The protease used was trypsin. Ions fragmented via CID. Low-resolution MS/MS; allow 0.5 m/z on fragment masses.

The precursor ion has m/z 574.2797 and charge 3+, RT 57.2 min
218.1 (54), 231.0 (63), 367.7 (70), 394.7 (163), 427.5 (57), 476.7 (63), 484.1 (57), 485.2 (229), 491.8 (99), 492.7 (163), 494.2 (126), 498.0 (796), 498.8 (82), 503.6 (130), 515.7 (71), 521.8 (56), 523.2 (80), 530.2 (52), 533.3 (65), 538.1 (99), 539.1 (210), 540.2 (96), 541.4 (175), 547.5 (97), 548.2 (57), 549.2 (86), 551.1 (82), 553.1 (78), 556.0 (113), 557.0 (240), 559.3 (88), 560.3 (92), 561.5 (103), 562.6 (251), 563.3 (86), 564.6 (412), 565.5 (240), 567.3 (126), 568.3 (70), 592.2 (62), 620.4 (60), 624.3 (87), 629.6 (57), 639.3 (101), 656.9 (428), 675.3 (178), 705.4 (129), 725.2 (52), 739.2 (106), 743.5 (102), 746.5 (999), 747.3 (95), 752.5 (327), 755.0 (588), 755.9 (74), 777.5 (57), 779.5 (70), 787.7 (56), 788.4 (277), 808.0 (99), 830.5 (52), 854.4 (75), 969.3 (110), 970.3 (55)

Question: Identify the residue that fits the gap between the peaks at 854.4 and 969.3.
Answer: The separation is 114.9, consistent with aspartate (D) at residue mass 115.0.

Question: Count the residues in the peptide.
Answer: It has 14 residues.

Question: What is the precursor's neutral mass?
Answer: The value is 1719.817 Da, the product of (m/z − 1.00728) and 3.

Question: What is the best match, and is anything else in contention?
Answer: KYVFTIDDDC[+57.0215]FVAK
Confidence in the match: 0.99

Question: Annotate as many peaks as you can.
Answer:
- y(2) +AK, 218.1
- y(5) +C[+57.0215]FV, 624.3
- y(6) +D, 739.2
- y(7) +D, 854.4
- y(8) +D, 969.3
- y(8)(2+), 485.2
- y(10)(2+) +TI, 592.2
- b(4), 538.1
- b(5) +T, 639.3
- b(8)(2+) +IDD, 491.8
- b(9)(2+) +D, 549.2
- b(10)(2+) +C[+57.0215], 629.6
- y(11)-H2O(2+), 656.9
- b(10)-H2O(2+), 620.4
- b(12)-H2O(2+), 743.5
- b(6) or b(12)(2+), 752.5
- y(8) isotope, 970.3